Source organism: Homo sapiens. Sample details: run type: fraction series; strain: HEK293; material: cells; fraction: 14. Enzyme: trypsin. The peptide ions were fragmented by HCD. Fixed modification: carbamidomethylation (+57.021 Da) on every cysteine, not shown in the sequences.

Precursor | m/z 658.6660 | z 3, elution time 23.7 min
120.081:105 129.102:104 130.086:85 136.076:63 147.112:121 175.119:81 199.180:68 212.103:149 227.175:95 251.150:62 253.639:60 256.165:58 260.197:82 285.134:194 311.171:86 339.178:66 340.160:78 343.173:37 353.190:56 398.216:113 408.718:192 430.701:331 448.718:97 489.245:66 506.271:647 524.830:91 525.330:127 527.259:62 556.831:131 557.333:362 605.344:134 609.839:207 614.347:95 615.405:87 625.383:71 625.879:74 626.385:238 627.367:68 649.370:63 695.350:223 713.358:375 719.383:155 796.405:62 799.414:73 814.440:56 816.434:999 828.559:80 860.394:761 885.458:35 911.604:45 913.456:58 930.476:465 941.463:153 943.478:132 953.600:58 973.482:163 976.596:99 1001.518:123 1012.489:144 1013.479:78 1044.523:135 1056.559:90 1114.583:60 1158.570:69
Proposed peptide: FHLESVM(ox)IANPNVPAYR (high)
Formula: C89H136N24O25S
Calculated mass: 1972.9829 Da
Precursor error: -3.4 ppm
Intensity explained: 63%
Measured neutral mass: 1972.976 Da
Annotation:
* 120.081 = imm F
* 136.076 = imm Y
* 175.119 = y1
* 212.103 = internal NP
* 251.150 = internal HL
* 253.639 = y4++
* 285.134 = b2
* 311.171 = internal PNV
* 398.216 = b3
* 408.718 = y7++
* 430.701 = b7++
* 489.245 = y4-NH3
* 506.271 = y4
* 527.259 = b4
* 605.344 = y5
* 695.350 = b6-H2O
* 713.358 = b6
* 719.383 = y6
* 799.414 = y7-NH3
* 816.434 = y7
* 860.394 = b7
* 913.456 = y8-NH3
* 930.476 = y8
* 973.482 = b8
* 1001.518 = y9
* 1044.523 = b9
* 1114.583 = y10
* 1158.570 = b10